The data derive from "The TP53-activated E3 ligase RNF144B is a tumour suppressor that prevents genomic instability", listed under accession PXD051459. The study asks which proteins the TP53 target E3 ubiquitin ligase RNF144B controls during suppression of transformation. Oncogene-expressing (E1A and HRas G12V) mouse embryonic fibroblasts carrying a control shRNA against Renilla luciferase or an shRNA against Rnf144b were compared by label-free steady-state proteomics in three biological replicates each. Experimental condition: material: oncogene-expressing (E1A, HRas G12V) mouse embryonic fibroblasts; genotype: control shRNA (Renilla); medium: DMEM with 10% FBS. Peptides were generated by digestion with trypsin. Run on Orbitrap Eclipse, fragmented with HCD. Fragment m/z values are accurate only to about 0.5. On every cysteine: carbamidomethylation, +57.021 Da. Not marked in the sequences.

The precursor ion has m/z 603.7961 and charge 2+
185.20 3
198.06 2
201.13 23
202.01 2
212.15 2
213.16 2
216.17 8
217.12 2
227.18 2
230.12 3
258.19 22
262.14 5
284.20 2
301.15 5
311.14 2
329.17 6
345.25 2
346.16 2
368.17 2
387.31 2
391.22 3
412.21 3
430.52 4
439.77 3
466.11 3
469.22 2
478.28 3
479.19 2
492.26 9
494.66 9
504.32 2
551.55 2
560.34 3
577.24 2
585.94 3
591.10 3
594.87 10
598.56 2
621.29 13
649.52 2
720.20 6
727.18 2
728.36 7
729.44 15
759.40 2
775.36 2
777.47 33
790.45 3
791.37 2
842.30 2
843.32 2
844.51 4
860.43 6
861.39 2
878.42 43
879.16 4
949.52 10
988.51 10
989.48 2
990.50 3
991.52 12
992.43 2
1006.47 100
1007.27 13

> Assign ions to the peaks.
- 262.14: y2
- 391.22: y3
- 492.26: y4
- 621.29: y5
- 777.47: y7
- 878.42: y8
- 439.77: y8^2+
- 949.52: y9
- 1006.47: y10
- 560.34: y11^2+
- 201.13: b2
- 258.19: b3
- 329.17: b4
- 860.43: y8-H2O
- 988.51: y10-H2O
- 494.66: y10-H2O^2+
- 412.21: b5-H2O
- 469.22: b6-H2O
- 230.12: a3
- 301.15: a4
- 594.87: precursor-H2O^2+
- 1007.27: y10 13C

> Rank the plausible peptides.
SLGATGVETEDK - 0.99

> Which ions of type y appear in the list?
y2, y3, y4, y5, y7, y8, y9, y10 and y11.

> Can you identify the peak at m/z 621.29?
The peak at m/z 621.29 is y5: the last 5 residues (ETEDK), charge 1+.